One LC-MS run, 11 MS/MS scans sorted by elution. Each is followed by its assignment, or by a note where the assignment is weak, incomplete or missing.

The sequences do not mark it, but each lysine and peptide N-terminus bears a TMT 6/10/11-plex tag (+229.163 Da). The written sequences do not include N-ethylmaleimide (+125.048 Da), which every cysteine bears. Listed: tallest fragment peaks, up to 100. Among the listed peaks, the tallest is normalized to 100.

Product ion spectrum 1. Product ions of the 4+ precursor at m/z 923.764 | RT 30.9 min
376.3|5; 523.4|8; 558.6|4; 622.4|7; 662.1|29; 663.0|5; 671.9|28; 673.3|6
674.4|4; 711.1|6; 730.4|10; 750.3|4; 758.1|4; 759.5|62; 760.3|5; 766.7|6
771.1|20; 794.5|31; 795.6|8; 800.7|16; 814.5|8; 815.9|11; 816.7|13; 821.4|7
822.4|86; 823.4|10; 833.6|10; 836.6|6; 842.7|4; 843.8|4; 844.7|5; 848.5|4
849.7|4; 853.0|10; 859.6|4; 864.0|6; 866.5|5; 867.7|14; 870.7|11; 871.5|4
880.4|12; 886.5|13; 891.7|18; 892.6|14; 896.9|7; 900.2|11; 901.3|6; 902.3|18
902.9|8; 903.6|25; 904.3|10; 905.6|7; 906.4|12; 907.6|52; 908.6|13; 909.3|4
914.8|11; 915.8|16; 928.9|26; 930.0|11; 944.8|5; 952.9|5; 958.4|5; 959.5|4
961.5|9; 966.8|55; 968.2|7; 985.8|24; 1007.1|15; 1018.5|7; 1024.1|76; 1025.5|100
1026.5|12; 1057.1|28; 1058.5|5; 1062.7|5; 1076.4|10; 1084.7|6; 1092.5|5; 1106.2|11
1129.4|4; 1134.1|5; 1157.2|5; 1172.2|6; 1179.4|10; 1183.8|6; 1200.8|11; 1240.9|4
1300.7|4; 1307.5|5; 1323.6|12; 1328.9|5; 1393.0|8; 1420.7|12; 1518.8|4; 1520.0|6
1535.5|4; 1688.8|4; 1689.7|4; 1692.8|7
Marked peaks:
y_1	376.3
y_2	523.4
y_3	622.4
y_5	794.5
y_6	907.6
y_8	1092.5
y_16 2+	1076.4
y_20 2+	1420.7
b_10 2+	771.1
b_12 2+	1007.1
b_16 3+	800.7
b_17 3+	833.6
b_19 2+	1328.9
b_19 3+	886.5
b_20 2+	1393.0
b_20 3+	928.9
b_21 3+	966.8
b_22 3+	985.8
b_23 2+	1535.5
b_23 3+	1024.1
b_24 3+	1057.1
b_25 3+	1106.2
y_6 isotope	908.6
Peptide call: RPQPSGSKEDKDGSLEVTGQLGDVM(+15.99)K isolated at M+1
Confidence: 98%
Also possible: none close
Molecular formula: C146[13C]16H272N38[15N]4O52S
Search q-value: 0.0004

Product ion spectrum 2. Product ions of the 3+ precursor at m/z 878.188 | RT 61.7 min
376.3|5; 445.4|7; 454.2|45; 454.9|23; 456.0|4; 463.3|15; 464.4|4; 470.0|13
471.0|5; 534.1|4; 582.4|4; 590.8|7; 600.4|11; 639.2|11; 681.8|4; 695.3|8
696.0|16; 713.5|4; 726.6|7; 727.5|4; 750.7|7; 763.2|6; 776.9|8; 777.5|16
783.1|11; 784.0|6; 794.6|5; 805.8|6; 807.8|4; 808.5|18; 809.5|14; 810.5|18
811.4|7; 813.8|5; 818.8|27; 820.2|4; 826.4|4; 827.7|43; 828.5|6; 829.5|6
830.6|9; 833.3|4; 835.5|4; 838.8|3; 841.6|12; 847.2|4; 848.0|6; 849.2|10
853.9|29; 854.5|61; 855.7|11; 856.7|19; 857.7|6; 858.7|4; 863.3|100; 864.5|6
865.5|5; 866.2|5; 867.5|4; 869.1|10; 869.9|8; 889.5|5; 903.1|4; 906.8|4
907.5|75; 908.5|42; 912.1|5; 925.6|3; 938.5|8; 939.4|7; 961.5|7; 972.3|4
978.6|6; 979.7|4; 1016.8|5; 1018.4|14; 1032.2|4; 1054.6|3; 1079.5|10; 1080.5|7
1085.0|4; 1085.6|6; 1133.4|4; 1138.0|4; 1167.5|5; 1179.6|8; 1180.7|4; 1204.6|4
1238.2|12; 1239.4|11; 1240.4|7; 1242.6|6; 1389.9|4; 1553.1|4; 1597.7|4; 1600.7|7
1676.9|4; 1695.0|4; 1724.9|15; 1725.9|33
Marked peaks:
y_1	376.3
y_2	463.3
y_3	600.4
y_4	713.5
y_5	810.5
y_6	907.5
y_7	978.6
y_8	1079.5
y_9	1242.6
y_13	1695.0
y_13 2+	848.0
y_16 2+	1032.2
b_4	726.6
b_6	938.5
b_6 2+	470.0
b_9 2+	639.2
b_10 2+	696.0
b_11 2+	777.5
b_12 2+	827.7
b_13	1725.9
b_13 2+	863.3
b_14 2+	912.1
b_17 2+	1085.6
y_6-H2O	889.5
y_7-NH3	961.5
b_12-H2O 2+	818.8
b_13-H2O 2+	854.5
y_6 2+ or b_2-NH3	454.2
y_2 isotope	464.4
b_4 isotope	727.5
y_5 isotope	811.4
y_6 isotope	908.5
y_7 isotope	979.7
y_8 isotope	1080.5
Peptide call: QLVRPDQ(+0.98)LPIYTAPPLHSK
Confidence: 65%
Also possible: Q(+0.98)LVRPDQLPIYTAPPLHSK (5%); QLVRPDQLPIYTAPPLHSK isolated at M+1 (5%); other (25%)

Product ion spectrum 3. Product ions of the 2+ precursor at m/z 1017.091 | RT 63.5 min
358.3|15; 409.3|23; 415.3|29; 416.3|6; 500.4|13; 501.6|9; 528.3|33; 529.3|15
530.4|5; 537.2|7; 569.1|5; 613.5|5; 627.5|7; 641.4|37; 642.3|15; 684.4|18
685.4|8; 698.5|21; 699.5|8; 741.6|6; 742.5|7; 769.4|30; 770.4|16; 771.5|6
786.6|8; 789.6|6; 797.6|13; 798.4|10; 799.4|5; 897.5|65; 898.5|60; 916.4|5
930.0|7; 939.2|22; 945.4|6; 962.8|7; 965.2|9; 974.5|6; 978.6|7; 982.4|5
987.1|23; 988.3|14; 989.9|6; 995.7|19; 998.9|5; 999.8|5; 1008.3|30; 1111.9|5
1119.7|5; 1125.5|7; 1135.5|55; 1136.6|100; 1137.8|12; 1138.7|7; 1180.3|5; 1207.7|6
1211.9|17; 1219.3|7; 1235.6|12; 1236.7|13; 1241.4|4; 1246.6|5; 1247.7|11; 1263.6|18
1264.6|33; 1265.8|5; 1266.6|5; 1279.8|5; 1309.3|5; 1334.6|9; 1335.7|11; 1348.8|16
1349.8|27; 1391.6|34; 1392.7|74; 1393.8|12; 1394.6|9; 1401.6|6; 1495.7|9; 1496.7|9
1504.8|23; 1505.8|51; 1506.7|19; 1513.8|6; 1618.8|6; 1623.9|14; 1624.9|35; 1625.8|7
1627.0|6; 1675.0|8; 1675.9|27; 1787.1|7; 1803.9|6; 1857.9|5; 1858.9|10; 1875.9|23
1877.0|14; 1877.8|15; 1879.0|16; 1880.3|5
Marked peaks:
y_3	409.3
y_4	537.2
y_5	684.4
y_6	797.6
y_9	1135.5
y_10	1264.6
y_11	1335.7
y_12	1392.7
y_13	1505.8
y_14	1618.8
y_15	1675.9
b_1	358.3
b_2	415.3
b_3	528.3
b_4	641.4
b_5	698.5
b_6	769.4
b_8	995.7
b_10	1236.7
b_11	1349.8
b_13	1624.9
b_15	1858.9
b_15 2+	930.0
y_10-NH3	1247.7
b_8-NH3	978.6
a_3	500.4
a_4	613.5
a_6	741.6
parent-H2O 2+	1008.3
b_2 isotope	416.3
b_3 isotope	529.3
b_4 isotope	642.3
y_5 isotope	685.4
b_5 isotope	699.5
b_6 isotope	770.4
y_10 isotope	1265.8
y_12 isotope	1393.8
y_13 isotope	1506.7
b_13 isotope	1625.8
Peptide call: QGILGAQ(+0.98)PQLIFQPHR
Confidence: 45%
Also possible: QGILGAQPQLIFQPHR isolated at M+1 (20%); QGILGAQPQ(+0.98)LIFQPHR (20%); other (15%)
The 1 Da shift has two readings: isotope or deamidation.

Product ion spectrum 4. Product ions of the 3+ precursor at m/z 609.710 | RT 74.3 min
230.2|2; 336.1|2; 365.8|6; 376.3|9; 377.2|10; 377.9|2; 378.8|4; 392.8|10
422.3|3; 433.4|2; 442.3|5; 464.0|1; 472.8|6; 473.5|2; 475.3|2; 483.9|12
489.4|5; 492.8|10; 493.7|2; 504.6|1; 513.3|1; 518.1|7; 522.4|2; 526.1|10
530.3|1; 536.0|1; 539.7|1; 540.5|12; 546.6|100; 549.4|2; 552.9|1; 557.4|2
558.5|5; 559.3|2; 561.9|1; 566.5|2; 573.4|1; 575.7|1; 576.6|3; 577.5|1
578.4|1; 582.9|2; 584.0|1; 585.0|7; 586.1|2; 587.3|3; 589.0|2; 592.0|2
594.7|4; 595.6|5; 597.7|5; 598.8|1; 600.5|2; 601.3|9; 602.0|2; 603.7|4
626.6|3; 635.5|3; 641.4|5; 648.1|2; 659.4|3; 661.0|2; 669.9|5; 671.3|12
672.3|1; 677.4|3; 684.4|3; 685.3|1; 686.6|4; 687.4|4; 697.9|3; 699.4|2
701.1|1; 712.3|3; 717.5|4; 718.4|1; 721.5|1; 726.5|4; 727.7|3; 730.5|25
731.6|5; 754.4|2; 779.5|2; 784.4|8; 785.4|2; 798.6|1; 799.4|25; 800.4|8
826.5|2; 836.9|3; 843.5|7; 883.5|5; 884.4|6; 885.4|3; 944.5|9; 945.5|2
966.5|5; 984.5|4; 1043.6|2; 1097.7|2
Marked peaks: no ion series assigned
Peptide call: unknown

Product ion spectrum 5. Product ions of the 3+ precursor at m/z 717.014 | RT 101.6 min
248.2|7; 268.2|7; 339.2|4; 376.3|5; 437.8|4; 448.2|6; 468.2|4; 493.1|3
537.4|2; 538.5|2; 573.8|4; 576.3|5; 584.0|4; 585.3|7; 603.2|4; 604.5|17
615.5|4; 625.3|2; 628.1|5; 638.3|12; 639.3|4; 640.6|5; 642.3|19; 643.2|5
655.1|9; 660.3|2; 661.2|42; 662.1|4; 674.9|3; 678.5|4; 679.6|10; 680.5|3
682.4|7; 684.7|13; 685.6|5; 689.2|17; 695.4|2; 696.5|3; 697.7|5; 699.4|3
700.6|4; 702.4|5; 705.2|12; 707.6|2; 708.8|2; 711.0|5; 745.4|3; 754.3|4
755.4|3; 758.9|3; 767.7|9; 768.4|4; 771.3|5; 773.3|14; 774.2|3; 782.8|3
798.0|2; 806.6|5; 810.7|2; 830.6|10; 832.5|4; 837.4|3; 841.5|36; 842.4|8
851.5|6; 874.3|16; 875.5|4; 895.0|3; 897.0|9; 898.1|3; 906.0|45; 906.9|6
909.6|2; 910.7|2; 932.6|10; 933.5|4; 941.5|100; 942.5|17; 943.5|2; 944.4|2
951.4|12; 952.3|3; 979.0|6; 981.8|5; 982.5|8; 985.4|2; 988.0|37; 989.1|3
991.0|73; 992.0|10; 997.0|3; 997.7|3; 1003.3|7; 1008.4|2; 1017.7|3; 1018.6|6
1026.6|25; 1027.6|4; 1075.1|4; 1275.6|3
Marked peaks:
y_4	448.2
y_5	585.3
y_6	642.3
y_7	773.3
y_8	874.3
y_9	1003.3
b_10	1275.6
b_10 2+	638.3
b_11 2+	689.2
b_17 2+	988.0
y_6 isotope	643.2
y_7 isotope	774.2
y_8 isotope	875.5
Peptide call: PAVAEFSTNETMGHSADR
Confidence: 90%
Also possible: none close
Molecular formula: C87[13C]4H142N25[15N]O32S
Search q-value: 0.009

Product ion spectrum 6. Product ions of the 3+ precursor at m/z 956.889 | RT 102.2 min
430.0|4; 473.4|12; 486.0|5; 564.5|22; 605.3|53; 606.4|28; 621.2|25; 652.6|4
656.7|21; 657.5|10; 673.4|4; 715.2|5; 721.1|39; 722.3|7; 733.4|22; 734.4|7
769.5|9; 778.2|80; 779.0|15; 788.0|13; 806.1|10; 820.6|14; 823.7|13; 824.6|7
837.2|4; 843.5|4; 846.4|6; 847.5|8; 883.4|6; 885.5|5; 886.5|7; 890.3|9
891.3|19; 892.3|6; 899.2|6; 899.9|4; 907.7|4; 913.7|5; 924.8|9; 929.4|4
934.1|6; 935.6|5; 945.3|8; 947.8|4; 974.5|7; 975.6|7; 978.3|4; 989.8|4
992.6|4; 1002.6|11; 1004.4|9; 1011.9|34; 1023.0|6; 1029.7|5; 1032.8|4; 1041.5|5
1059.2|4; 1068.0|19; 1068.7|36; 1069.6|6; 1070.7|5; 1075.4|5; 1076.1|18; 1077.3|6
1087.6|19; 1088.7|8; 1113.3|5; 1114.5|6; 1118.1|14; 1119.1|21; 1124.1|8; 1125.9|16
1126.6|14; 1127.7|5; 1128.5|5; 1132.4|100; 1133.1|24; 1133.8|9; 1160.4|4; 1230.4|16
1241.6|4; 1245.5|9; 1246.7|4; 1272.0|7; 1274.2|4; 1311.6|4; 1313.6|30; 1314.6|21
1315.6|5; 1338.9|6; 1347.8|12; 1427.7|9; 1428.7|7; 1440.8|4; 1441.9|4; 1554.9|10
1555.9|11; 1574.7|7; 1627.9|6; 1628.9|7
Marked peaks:
y_5	605.3
y_6	733.4
y_7	846.4
y_8	974.5
y_9	1087.6
y_11	1313.6
y_12	1427.7
y_14	1627.9
b_4	886.5
b_6 2+	564.5
b_7 2+	621.2
b_8 2+	656.7
b_9	1440.8
b_9 2+	721.1
b_10	1554.9
b_10 2+	778.2
b_12 2+	891.3
b_13 2+	947.8
b_14 2+	1011.9
b_15 2+	1068.0
b_16 2+	1132.4
b_18 2+	1245.5
b_14-H2O 2+	1002.6
y_6 isotope	734.4
y_9 isotope	1088.7
y_11 isotope	1314.6
y_12 isotope	1428.7
b_9 isotope	1441.9
b_10 isotope	1555.9
y_14 isotope	1628.9
Peptide call: KVSLLQIAENPELQLQPEGFR isolated at M+1
Confidence: 80%
Also possible: KVSLLQIAEN(+0.98)PELQLQPEGFR (5%); other (15%)

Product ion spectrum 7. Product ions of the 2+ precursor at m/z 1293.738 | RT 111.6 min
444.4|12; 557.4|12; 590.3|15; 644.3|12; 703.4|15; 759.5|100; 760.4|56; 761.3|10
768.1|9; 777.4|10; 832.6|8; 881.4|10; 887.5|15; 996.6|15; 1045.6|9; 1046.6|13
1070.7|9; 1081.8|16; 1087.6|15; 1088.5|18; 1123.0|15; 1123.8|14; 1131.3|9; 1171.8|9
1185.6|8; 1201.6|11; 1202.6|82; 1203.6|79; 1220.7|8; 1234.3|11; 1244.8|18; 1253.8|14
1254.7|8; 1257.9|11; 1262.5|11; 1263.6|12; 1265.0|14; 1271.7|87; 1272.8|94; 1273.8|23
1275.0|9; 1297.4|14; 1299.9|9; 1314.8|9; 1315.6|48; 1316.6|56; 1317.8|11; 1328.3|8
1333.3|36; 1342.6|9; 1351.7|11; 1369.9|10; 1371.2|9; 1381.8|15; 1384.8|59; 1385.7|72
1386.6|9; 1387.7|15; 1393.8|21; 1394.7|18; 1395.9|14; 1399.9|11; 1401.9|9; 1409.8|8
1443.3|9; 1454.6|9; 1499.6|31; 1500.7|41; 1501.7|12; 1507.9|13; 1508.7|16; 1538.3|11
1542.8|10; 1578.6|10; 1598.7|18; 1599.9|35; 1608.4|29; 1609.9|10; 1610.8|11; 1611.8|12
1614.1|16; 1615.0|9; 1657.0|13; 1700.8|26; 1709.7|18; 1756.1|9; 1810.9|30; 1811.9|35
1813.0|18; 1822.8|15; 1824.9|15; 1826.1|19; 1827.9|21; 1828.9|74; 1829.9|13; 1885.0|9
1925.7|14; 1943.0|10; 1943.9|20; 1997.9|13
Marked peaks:
y_3	590.3
y_4	703.4
y_5	832.6
y_7	1045.6
y_9	1271.7
y_10	1384.8
y_11	1499.6
y_12	1598.7
y_14	1827.9
y_15	1943.0
b_2	444.4
b_3	557.4
b_4	644.3
b_5	759.5
b_6	887.5
b_8	1087.6
b_9	1202.6
b_10	1315.6
b_9-NH3	1185.6
b_5 isotope	760.4
Peptide call: TILSN(+0.98)QTVDIPENVEITLK
Confidence: 95%
Also possible: none close
Molecular formula: C109[13C]8H198N24[15N]2O38
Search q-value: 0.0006

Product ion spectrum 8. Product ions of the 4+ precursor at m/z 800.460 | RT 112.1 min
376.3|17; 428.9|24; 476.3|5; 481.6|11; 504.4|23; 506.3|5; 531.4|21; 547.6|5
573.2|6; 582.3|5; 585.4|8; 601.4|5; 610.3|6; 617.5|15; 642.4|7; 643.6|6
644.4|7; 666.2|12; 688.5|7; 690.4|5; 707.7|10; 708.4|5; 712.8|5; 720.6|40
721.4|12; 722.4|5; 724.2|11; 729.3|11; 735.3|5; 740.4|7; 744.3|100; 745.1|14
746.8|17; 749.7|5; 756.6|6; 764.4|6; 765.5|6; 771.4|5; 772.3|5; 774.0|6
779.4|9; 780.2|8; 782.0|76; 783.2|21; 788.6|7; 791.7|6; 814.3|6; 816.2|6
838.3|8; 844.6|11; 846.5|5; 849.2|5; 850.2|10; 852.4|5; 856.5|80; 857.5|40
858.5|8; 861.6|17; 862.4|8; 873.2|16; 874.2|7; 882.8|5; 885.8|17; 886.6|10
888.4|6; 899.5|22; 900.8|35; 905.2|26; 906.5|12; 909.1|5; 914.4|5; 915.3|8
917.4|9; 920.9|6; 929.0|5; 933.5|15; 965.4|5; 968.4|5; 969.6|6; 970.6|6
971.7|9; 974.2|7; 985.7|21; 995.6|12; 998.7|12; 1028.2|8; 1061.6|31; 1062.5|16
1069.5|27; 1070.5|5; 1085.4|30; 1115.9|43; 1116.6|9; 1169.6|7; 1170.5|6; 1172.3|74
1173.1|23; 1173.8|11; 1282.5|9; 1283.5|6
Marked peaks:
y_1	376.3
y_2	504.4
y_3	617.5
y_4	688.5
y_6	856.5
y_6 2+	428.9
y_7	969.6
y_13 2+	771.4
y_16 2+	915.3
y_19 2+	1069.5
b_8	1061.6
b_8 2+	531.4
b_18 2+	998.7
b_20 2+	1115.9
b_21 2+	1172.3
b_4-NH3	690.4
y_24 2+ or b_24-H2O 2+	1282.5
y_6 isotope	857.5
b_8 isotope	1062.5
Peptide call: RSYAVVGVPPDVMGIGPAYAIPAALQK
Confidence: 99%
Also possible: none close
Molecular formula: C142[13C]8H242N34[15N]2O38S

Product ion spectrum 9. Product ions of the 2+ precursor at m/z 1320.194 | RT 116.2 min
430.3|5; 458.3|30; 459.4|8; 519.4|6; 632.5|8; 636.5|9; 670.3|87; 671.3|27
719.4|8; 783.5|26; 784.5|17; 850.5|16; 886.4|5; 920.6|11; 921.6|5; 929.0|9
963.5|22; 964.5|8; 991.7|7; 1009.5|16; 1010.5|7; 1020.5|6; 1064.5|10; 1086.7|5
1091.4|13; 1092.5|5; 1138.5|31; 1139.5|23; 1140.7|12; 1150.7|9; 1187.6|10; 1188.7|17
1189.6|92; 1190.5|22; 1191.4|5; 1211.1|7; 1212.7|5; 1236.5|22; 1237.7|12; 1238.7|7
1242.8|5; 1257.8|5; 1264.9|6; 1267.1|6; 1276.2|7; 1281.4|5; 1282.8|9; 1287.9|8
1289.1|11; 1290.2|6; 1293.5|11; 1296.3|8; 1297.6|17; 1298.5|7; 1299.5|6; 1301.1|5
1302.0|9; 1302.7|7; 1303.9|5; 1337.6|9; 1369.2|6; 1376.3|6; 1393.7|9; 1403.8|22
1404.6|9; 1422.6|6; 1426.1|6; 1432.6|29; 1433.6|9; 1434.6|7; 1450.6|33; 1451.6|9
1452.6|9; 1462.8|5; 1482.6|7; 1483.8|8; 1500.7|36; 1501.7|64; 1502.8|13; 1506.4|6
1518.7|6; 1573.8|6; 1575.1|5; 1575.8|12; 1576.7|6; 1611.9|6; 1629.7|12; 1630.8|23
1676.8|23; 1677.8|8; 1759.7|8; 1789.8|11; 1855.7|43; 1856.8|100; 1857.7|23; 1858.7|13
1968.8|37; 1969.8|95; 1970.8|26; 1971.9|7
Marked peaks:
y_8	886.4
y_10	1086.7
y_11	1187.6
y_13	1403.8
y_14	1500.7
y_15	1629.7
y_17	1855.7
y_18	1968.8
b_4	670.3
b_5	783.5
b_7	1009.5
b_8	1138.5
y_14-NH3	1483.8
y_15-H2O	1611.9
a_2	430.3
y_4 or b_2	458.3
b_4 isotope	671.3
b_7 isotope	1010.5
b_8 isotope	1139.5
y_13 isotope	1404.6
Peptide call: EVPDLPEEPSETAEEVVTVALR isolated at M+1
Confidence: 90%
Also possible: none close
Molecular formula: C112[13C]4H189N26[15N]O42
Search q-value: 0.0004

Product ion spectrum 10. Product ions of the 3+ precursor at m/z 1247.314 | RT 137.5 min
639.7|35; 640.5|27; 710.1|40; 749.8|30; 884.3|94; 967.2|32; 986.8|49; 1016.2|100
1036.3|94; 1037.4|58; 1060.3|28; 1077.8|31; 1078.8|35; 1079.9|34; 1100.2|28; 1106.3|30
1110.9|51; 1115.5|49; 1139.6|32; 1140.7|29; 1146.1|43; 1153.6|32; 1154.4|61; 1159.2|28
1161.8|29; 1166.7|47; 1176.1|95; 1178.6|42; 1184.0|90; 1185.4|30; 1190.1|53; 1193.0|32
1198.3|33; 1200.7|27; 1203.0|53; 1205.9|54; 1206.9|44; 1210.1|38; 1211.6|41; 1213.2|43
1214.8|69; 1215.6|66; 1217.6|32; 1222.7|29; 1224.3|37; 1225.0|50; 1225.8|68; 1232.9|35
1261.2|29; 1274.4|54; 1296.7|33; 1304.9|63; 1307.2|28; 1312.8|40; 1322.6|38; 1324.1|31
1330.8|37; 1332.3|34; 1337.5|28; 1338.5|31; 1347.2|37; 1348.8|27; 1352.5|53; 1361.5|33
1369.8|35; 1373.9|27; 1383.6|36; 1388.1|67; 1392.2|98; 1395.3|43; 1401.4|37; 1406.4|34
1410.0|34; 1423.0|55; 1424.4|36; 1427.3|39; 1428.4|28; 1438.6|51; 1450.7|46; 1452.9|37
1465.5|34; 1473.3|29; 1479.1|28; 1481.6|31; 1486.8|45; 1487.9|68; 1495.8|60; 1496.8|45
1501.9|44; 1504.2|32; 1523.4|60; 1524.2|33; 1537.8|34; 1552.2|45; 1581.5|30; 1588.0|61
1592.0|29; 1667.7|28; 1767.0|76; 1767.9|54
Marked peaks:
y_11	1767.0
y_16 2+	1190.1
y_19 2+	1352.5
y_20 2+	1388.1
y_21 2+	1501.9
b_9	1361.5
b_11	1581.5
b_19 2+	1410.0
b_21 2+	1495.8
y_11 isotope	1767.9
Peptide call: YQTDCAPNNGYFMIPLYDKGDFILK isolated at M+1
Confidence: 30%
Also possible: YQTDCAPNN(+0.98)GYFMIPLYDKGDFILK (5%); other (65%)
The 1 Da shift has two readings: isotope or deamidation.

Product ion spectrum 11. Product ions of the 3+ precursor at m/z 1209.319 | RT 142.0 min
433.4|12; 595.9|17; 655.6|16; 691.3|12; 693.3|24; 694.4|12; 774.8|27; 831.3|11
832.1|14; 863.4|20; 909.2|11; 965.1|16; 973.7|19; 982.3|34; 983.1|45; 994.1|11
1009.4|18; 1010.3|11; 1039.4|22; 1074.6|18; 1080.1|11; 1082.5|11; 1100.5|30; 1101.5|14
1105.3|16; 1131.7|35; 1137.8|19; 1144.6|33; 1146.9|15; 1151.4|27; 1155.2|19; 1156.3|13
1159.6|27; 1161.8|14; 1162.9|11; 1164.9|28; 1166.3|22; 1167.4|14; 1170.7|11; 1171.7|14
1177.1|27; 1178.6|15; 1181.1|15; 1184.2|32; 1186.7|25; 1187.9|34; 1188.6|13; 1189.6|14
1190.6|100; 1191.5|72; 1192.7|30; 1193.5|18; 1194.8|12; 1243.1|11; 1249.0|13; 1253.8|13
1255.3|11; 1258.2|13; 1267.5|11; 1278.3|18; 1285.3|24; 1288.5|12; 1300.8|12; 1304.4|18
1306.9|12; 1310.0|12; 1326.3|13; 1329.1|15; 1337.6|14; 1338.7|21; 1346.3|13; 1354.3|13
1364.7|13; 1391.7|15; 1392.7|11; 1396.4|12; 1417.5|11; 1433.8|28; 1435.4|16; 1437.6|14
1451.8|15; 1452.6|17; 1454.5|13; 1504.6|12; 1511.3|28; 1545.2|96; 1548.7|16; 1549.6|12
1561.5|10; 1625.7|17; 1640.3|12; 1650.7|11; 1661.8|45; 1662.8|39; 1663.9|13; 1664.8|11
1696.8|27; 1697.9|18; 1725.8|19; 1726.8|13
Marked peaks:
y_8	1190.6
y_8 2+	595.9
y_9	1337.6
y_10	1452.6
y_16 2+	983.1
b_4	691.3
b_8	1100.5
b_10	1433.8
b_11	1548.7
b_11 2+	774.8
b_12	1661.8
b_15 2+	965.1
b_25 2+	1504.6
b_26 2+	1561.5
b_27 2+	1625.7
b_8-H2O	1082.5
b_8 isotope	1101.5
y_8 isotope	1191.5
b_11 isotope	1549.6
b_12 isotope	1662.8
Peptide call: HPNIPNVVFWDLPGIGSTN(+0.98)FPPNTYLEK
Confidence: 25%
Also possible: HPNIPNVVFWDLPGIGSTNFPPNTYLEK isolated at M+1 (25%); HPNIPN(+0.98)VVFWDLPGIGSTNFPPNTYLEK (15%); HPNIPNVVFWDLPGIGSTNFPPN(+0.98)TYLEK (10%); other (25%)

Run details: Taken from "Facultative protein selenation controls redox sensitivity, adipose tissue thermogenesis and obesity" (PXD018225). The biological source of the sample is Mus musculus. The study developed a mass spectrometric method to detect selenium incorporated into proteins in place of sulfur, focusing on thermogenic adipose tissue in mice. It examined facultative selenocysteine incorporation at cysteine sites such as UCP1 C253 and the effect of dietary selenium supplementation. Protease for the digest: trypsin. The measurements used LTQ Orbitrap Velos as the mass spectrometer and CID for fragmentation. Expect fragment mass errors of up to 0.5 m/z.